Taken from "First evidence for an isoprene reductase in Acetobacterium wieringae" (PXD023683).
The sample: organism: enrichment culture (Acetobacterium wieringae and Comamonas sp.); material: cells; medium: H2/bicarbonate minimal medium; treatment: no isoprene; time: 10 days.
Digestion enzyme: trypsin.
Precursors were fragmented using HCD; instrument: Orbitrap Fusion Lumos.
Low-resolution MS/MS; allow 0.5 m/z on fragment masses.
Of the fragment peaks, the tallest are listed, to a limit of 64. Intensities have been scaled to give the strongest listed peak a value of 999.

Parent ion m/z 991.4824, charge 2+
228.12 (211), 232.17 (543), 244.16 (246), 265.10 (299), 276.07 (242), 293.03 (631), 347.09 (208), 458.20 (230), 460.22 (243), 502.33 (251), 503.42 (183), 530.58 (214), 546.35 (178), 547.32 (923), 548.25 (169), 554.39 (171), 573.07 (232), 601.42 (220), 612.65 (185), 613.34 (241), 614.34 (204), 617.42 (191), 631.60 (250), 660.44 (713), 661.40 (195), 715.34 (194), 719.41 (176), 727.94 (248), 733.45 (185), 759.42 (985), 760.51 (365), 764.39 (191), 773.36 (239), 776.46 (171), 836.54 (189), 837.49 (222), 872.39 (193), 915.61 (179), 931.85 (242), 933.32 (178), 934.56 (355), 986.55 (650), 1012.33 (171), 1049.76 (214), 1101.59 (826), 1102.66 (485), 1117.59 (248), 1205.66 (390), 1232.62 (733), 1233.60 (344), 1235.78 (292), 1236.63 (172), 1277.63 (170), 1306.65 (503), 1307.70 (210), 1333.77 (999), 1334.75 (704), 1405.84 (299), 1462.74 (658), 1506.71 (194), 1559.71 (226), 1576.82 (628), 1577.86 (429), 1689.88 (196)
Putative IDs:
#1 EYLNETMDNIVLSLDGR (prob. 99%)
Calculated monoisotopic mass: 1980.9463 Da | Intensity explained: 62% | Backbone bonds with an ion: 14 of 16 | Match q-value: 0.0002
Assignments: 232.17 (y2), 265.10 (a2), 276.07 (b2-17), 293.03 (b2), 347.09 (y3), 460.22 (y4), 502.33 (b4-18), 547.32 (y5), 548.25 (y5 iso1), 660.44 (y6), 661.40 (y6 iso1), 733.45 (b6-17), 759.42 (y7), 760.51 (y7 iso1), 836.54 (y15-18(2+)), 872.39 (y8), 986.55 (y9), 1101.59 (y10), 1102.66 (y10 iso1), 1232.62 (y11), 1233.60 (y11 iso1), 1333.77 (y12), 1334.75 (y12 iso1), 1462.74 (y13), 1559.71 (y14-17), 1576.82 (y14), 1577.86 (y14 iso1), 1689.88 (y15)